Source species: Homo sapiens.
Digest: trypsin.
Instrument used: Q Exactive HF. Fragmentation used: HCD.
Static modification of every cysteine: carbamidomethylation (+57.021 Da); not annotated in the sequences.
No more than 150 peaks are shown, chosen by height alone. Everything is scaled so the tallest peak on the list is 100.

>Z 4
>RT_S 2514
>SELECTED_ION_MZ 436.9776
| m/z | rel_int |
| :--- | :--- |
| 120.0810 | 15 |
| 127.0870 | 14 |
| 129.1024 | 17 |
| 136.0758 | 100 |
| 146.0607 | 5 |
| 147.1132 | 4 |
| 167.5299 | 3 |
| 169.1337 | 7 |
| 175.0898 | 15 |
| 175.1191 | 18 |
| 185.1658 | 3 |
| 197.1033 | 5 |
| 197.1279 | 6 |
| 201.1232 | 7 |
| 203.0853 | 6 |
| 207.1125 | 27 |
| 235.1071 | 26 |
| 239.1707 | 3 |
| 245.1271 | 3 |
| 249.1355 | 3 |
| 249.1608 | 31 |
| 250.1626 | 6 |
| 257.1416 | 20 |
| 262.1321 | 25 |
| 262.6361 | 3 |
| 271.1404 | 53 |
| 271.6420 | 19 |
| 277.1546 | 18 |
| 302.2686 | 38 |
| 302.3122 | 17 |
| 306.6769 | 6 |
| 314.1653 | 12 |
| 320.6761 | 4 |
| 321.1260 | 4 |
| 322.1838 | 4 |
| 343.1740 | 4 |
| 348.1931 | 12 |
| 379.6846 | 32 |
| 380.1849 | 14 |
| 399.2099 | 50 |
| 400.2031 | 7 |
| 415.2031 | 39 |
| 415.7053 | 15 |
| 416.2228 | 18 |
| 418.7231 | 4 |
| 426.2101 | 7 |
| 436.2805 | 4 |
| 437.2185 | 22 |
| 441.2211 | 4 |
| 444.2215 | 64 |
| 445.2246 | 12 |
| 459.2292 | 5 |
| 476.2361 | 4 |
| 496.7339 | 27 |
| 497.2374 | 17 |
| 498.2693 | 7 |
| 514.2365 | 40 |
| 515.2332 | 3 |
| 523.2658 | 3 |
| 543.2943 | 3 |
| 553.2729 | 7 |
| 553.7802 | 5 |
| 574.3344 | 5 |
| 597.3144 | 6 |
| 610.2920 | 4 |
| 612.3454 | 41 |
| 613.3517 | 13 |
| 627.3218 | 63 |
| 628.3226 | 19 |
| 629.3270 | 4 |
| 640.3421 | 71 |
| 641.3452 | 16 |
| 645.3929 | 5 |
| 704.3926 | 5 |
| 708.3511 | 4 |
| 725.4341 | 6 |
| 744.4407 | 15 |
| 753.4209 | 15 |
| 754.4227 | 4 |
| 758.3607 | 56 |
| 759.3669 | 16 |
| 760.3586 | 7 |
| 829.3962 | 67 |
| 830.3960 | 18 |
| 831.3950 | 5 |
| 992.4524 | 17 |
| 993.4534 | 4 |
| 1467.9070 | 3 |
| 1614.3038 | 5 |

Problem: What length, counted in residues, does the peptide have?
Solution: 15 residues.

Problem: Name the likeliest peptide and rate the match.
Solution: GRQ[+0.9840]TPVLYAMLDHSR
Confidence: secure
Alternatives: none

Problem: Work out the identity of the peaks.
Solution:
- 136.08: imm(Y)
- 169.13: internal PV-CO
- 175.09: internal AM-CO
- 175.12: y(1)+
- 197.10: b(2)-NH3+
- 197.13: internal PV
- 203.09: internal AM
- 207.11: internal YA-CO
- 235.11: internal YA
- 245.13: y(2)-NH3+
- 249.16: internal LY-CO
- 250.16: internal LY-CO M+1
- 262.13: b(5)-H2O++
- 262.64: b(5)-H2O++ M+1
- 271.14: b(5)++
- 271.64: b(5)++ M+1
- 277.15: internal LY
- 314.17: y(5)++
- 320.68: b(6)++
- 343.17: b(3)+
- 348.19: internal LYA
- 379.68: y(6)++
- 380.18: y(6)++ M+1
- 399.21: y(3)+
- 415.20: y(7)++
- 415.71: y(7)++ M+1
- 416.22: a(4)+
- 426.21: b(4)-H2O+
- 444.22: b(4)+
- 445.22: b(4)+ M+1
- 496.73: y(8)++
- 497.24: y(8)++ M+1
- 514.24: y(4)+
- 523.27: b(5)-H2O+
- 553.27: y(9)++
- 610.29: y(5)-NH3+
- 612.35: a(6)+
- 613.35: a(6)+ M+1
- 627.32: y(5)+
- 628.32: y(5)+ M+1
- 629.33: y(5)+ M+2
- 640.34: b(6)+
- 641.35: b(6)+ M+1
- 725.43: a(7)+
- 753.42: b(7)+
- 754.42: b(7)+ M+1
- 758.36: y(6)+
- 759.37: y(6)+ M+1
- 829.40: y(7)+
- 830.40: y(7)+ M+1
- 831.40: y(7)+ M+2
- 992.45: y(8)+
- 993.45: y(8)+ M+1

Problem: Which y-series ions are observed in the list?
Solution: y1, y3, y4, y5, y6, y7, y8 and y9.

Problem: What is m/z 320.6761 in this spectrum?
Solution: The ion observed at m/z 320.6761 is b(6)++. It represents the first 6 residues (GRQTPV), charge 2+.

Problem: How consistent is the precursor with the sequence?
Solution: Referenced to the computed m/z of 436.9754, the error is +5.0 ppm.